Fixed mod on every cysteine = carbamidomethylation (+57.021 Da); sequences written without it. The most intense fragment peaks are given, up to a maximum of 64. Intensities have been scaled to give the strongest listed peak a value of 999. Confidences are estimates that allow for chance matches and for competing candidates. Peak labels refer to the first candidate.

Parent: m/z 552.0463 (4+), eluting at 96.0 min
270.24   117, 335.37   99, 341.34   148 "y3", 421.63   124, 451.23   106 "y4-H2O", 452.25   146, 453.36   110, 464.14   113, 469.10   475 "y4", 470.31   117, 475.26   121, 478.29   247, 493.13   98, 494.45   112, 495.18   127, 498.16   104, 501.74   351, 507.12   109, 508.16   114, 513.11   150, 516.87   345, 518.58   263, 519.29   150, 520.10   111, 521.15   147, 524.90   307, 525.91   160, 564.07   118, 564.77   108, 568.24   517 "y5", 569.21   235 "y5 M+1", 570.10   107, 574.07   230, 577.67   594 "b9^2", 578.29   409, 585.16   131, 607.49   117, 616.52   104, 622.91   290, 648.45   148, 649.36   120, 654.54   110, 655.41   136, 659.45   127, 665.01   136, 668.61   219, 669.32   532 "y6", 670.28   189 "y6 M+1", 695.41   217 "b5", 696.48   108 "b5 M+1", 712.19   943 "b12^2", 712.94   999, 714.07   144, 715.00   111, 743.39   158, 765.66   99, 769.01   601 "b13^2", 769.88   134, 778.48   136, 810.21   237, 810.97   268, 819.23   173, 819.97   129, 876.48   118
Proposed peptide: FFR(+10)PHFLQAPGDLTVQEGK(+8)
Match probability: 0.99
Mods: a heavy SILAC label on R3 and a heavy SILAC label on K19 | Calculated monoisotopic mass: 2204.1497 Da | Precursor error: +2.9 ppm | Intensity explained: 34% | Source protein: Palladin (PALLD, Q8WX93) | Taxon: Homo sapiens | Observed mass: 2204.156 Da

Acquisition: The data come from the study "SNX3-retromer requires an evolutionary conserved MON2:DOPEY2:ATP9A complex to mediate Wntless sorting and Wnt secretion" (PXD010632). Source species: Homo sapiens. The sample: strain: RPE-1; material: cell lysate; extract: GFP nanotrap immunoprecipitation; silac channels: GFP (light), GFP-SNX3 (medium), GFP-SNX12 (heavy). Digest: trypsin. Fragmentation by CID; spectra measured on LTQ Orbitrap Velos. Expect fragment mass errors of up to 0.5 m/z.